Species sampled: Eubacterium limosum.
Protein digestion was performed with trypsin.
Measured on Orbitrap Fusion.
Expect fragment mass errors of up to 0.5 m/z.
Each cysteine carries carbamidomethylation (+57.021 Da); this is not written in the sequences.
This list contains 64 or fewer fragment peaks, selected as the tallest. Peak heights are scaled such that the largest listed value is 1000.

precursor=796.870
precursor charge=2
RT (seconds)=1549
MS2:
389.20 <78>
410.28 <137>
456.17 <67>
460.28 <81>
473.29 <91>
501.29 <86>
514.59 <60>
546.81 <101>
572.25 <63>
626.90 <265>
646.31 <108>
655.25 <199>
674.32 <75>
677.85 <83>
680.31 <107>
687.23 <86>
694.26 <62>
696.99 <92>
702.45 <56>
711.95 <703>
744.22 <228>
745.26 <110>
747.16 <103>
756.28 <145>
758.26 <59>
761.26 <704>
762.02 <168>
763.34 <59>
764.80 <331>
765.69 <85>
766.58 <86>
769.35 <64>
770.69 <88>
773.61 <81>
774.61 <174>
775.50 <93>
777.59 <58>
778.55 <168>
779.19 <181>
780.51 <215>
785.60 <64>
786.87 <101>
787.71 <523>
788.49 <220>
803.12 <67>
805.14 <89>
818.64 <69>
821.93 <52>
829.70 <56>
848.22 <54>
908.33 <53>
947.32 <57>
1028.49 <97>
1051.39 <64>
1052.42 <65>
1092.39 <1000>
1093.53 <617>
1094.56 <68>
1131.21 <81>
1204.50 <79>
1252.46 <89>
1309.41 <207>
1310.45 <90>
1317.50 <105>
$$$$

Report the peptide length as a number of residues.
The peptide is 15 residues long.

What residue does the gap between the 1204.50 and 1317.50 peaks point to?
The distance between the peaks is 113.00, which fits the residue mass of leucine or isoleucine (L/I), 113.08.

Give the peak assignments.
y_3+ 389.20
y_4+ 460.28
b_5+ 501.29
y_10++ 546.81
y_5-NH3+ 572.25
y_11++ 626.90
y_6+ 646.31
y_12++ 655.25
y_13++ 711.95
y_7-NH3+ 744.22
y_7-NH3+ M+1 745.26
y_14++ 747.16
y_7+ 761.26
precursor-H2O++ 787.71
y_8+ 908.33
b_9+ 947.32
y_10+ 1092.39
y_10+ M+1 1093.53
b_12+ 1204.50
y_11+ 1252.46
y_12+ 1309.41
y_12+ M+1 1310.45
b_13+ 1317.50

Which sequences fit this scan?
VALGCPSM(ox)DGEALEK
Assignment confidence: almost certain

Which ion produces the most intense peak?
The peak at m/z 1092.39 is the ion y_10+, which here means the last 10 residues (PSMDGEALEK), charge 1+.

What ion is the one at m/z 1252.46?
m/z: 1252.46 | Ion: y_11+ | Description: the last 11 residues (CPSMDGEALEK), charge 1+

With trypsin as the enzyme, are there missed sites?
None were missed.

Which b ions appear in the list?
b5, b9, b12 and b13.